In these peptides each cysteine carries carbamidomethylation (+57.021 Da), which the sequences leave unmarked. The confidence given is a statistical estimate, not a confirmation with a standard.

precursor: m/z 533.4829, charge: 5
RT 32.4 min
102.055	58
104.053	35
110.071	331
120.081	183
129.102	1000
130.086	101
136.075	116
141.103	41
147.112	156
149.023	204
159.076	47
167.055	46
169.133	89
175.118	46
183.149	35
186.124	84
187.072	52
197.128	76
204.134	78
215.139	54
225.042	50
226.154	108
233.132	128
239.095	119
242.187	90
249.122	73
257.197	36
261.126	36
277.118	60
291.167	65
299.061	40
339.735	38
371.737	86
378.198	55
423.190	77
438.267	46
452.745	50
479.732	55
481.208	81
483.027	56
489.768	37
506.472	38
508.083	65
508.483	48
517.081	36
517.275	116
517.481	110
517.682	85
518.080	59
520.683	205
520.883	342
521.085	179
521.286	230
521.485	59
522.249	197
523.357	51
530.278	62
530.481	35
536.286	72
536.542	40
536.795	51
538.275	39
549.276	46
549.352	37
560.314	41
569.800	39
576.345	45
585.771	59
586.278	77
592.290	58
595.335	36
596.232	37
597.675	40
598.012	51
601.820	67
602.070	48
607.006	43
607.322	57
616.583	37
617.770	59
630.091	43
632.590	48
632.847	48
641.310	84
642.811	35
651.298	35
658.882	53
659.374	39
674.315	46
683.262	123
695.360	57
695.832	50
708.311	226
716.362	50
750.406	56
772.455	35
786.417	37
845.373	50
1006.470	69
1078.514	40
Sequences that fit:
* M[+15.9949]LKKPKFELGKLM[+15.9949]ELHGEGSSSGK | very strong
Modifications: oxidation on M1 and oxidation on M13
Bond coverage: 16 of 23
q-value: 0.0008
Taxon: Homo sapiens
Precursor neutral mass: 2662.378 Da
Marked peaks: y1 147.11, y2 204.13, y3 291.17, y4 378.20, y6 522.25, y7 651.30, y8 708.31, y9 845.37, y9++ 423.19, y10++ 479.73, y12++ 617.77, y13++ 674.32, y16+++ 549.28, y17+++ 592.29, y18+++ 641.31, y20+++ 716.36, b2 261.13, b6++ 371.74, b11++ 658.88, b15+++ 607.01, y1-H2O 129.10, y1-NH3 130.09, y2-H2O 186.12, y12-CH4SO++ 585.77, b2-CH4SO 197.13, a2 233.13, precursor-CH4SO^5 520.68, immonium E 102.06, immonium M 104.05, immonium H 110.07, immonium F 120.08, precursor-CH4SO^5 isotope 520.88, precursor-CH4SO^5 2nd isotope 521.09, precursor-CH4SO^5 3rd isotope 521.29, y12-CH4SO++ isotope 586.28

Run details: Sample origin: Homo sapiens. The protease here was trypsin. Instrument: Orbitrap Exploris 240; fragmentation: HCD.